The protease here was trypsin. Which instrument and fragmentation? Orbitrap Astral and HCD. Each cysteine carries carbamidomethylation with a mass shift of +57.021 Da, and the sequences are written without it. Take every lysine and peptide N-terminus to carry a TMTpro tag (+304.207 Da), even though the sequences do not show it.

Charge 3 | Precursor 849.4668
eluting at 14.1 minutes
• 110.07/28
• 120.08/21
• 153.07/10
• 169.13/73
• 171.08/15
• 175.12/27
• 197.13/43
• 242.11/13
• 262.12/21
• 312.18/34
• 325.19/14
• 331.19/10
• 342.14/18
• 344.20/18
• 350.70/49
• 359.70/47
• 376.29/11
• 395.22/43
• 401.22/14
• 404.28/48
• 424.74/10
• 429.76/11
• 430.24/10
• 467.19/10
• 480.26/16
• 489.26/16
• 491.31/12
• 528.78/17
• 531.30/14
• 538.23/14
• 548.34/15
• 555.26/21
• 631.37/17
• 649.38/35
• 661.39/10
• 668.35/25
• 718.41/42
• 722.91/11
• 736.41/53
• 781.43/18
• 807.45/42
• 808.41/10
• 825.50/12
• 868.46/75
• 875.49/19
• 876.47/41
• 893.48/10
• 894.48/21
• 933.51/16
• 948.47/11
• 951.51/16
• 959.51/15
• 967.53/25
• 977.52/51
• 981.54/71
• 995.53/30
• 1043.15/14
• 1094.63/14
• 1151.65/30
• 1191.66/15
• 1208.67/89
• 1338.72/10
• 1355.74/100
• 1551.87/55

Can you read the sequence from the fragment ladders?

Precursor m/z 849.4668 at 3+ works out to 2545.379 Da neutral mass.

Here is the y series, read from the C-terminus and starting from water plus a proton (19.018):
y1 175.12: +156.10 = R
y2 312.18: +137.06 = H
y4 555.26: +243.08 = a gap that may be D + Q, or E + N (this step gives no order)
y5 668.35: +113.09 = L/I
y6 781.43: +113.08 = L/I
y7 868.46: +87.03 = S
y8 981.54: +113.08 = L/I
y9 1094.63: +113.09 = L/I
y10 1151.65: +57.02 = G
y11 1208.67: +57.02 = G
y12 1355.74: +147.07 = F
y14 1551.87: +196.13 = a gap that may be P + V (this step gives no order)
The whole peptide (MH+) lies 994.52 above the last y ion, matching unidentified residues

The b ions, taken from the N-terminus, build up from a proton (1.007):
b1 404.28: +403.27 = V with the terminal +304.21
b2 491.31: +87.03 = S
b3 548.34: +57.03 = G
b4 649.38: +101.04 = T
b5 736.41: +87.03 = S
b6 807.45: +71.04 = A
b7 894.48: +87.03 = S
b8 995.53: +101.05 = T
b10 1191.66: +196.13 = a gap that may be P + V (this step gives no order)
b11 1338.72: +147.06 = F

Reading, N- to C-terminus: VSGTSAST{196.13}FGGLLSLL{243.08}HR (unresolved stretches are given as masses). L stands for leucine or isoleucine, which have the same mass.

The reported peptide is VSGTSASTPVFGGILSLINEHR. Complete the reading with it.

Gap 196.13 -> PV (196.121)
Gap 243.08 -> NE (243.086)
Whole peptide: calculated 2545.382 Da, measured 2545.379.

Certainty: 99%
Fragment matches: 110.07 imm. H, 120.08 imm. F, 169.13 PV-28 internal, 175.12 y1, 197.13 PV internal, 262.12 FGG internal, 312.18 y2, 344.20 PVF internal, 376.29 a1, 401.22 PVFG internal, 404.28 b1, 491.31 b2, 538.23 y4-17, 548.34 b3, 555.26 y4, 631.37 b4-18, 649.38 b4, 668.35 y5, 718.41 b5-18, 736.41 b5, 781.43 y6, 807.45 b6, 868.46 y7, 876.47 b7-18, 894.48 b7, 967.53 a8, 977.52 b8-18, 981.54 y8, 995.53 b8, 1094.63 y9, 1151.65 y10, 1191.66 b10, 1208.67 y11, 1338.72 b11, 1355.74 y12, 1551.87 y14